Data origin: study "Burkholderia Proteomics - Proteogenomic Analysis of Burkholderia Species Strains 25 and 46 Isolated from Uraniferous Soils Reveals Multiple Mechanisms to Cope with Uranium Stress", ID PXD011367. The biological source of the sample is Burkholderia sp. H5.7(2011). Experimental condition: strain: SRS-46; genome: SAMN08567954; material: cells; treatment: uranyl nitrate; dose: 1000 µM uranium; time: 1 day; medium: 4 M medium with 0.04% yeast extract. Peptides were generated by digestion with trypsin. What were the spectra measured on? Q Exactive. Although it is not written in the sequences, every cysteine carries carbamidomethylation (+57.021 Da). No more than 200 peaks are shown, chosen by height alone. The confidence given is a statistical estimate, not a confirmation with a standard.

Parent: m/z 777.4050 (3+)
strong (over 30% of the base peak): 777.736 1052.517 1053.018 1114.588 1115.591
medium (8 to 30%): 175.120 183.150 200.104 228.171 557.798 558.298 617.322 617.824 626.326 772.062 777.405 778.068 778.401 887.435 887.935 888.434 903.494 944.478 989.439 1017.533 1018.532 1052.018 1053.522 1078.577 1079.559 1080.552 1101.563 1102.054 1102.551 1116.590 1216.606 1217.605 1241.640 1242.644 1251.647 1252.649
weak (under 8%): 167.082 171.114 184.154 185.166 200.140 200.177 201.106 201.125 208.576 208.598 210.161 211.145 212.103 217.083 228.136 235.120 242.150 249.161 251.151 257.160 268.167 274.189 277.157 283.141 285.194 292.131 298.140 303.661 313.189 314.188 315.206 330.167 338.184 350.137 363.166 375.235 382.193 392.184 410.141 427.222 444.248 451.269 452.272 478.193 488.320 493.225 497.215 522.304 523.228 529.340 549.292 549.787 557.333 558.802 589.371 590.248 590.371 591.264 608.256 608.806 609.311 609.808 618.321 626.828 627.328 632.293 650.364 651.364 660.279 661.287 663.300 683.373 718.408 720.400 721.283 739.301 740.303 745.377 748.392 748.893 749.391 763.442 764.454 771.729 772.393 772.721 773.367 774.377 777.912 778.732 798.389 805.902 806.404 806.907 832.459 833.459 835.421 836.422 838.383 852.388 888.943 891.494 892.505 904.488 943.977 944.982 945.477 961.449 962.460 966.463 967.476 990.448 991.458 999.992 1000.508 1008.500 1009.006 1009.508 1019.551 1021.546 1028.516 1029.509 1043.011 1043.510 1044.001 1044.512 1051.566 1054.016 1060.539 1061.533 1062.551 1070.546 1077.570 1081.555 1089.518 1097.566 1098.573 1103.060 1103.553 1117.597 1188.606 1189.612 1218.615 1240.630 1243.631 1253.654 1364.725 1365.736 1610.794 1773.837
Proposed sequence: KVSELYDMIHPNANETLTVR (confidence 99%)
Modifications: none | Measured neutral mass: 2329.193 Da
Interpreted peaks: 175.120 (y1), 274.189 (y2), 375.235 (y3), 488.320 (y4), 589.371 (y5), 718.408 (y6), 832.459 (y7), 903.494 (y8), 1017.533 (y9), 1114.588 (y10), 557.798 (y10(2+)), 1251.647 (y11), 626.326 (y11(2+)), 1364.725 (y12), 748.392 (y13(2+)), 1610.794 (y14), 805.902 (y14(2+)), 887.435 (y15(2+)), 943.977 (y16(2+)), 1008.500 (y17(2+)), 1052.018 (y18(2+)), 1101.563 (y19(2+)), 228.171 (b2), 315.206 (b3), 444.248 (b4), 557.333 (b5), 720.400 (b6), 835.421 (b7), 966.463 (b8), 1079.559 (b9), 1216.606 (b10), 608.806 (b10(2+)), 257.160 (y2-17), 1000.508 (y9-17), 1097.566 (y10-17), 549.292 (y10-17(2+)), 617.322 (y11-18(2+)), 999.992 (y17-17(2+)), 1043.011 (y18-18(2+)), 1043.510 (y18-17(2+)), 210.161 (b2-18), 211.145 (b2-17), 427.222 (b4-17), 1061.533 (b9-18), 798.389 (b14-17(2+)), 200.177 (a2), 529.340 (a5), 1188.606 (a10), 771.729 (parent-17(3+)), 777.405 (parent(3+)), 201.125 (int TV), 212.103 (int PN), 217.083 (int SE), 235.120 (int HP), 249.161 (int LY-28), 251.151 (int IH), 277.157 (int LY), 283.141 (int PNA), 330.167 (int SEL), 382.193 (int MIH), 392.184 (int LYD), 410.141 (int YDM), 497.215 (int DMIH), 558.298 (y10(2+) isotope), 558.802 (y10(2+) 2nd isotope), 590.371 (y5 isotope), 609.311 (b10(2+) isotope), 609.808 (b10(2+) 2nd isotope), 617.824 (y11-18(2+) isotope), 618.321 (y11-18(2+) 2nd isotope), 626.828 (y11(2+) isotope), 627.328 (y11(2+) 2nd isotope), 748.893 (y13(2+) isotope), 749.391 (y13(2+) 2nd isotope), 772.062 (parent-17(3+) isotope), 772.393 (parent-17(3+) 2nd isotope), 772.721 (parent-17(3+) 3rd isotope), 777.736 (parent(3+) isotope), 778.068 (parent(3+) 2nd isotope), 778.401 (parent(3+) 3rd isotope), 806.404 (y14(2+) isotope), 806.907 (y14(2+) 2nd isotope), 833.459 (y7 isotope), 836.422 (b7 isotope), 887.935 (y15(2+) isotope), 888.434 (y15(2+) 2nd isotope), 888.943 (y15(2+) 3rd isotope), 1018.532 (y9 isotope), 1052.517 (y18(2+) isotope), 1053.018 (y18(2+) 2nd isotope), 1053.522 (y18(2+) 3rd isotope), 1098.573 (y10-17 isotope), 1115.591 (y10 isotope), 1116.590 (y10 2nd isotope), 1117.597 (y10 3rd isotope), 1189.612 (a10 isotope), 1217.605 (b10 isotope), 1218.615 (b10 2nd isotope), 1252.649 (y11 isotope), 1253.654 (y11 2nd isotope), 1365.736 (y12 isotope)
Looks chimeric with: GAAIYGEQIQALYR/2 at m/z 776.91, with 200.104 (b3), 313.189 (b4), 338.184 (y2), 451.269 (y3), 522.304 (y4), 650.364 (y5), 1077.570 (y9), 1102.551 (b11), 1240.630 (y10)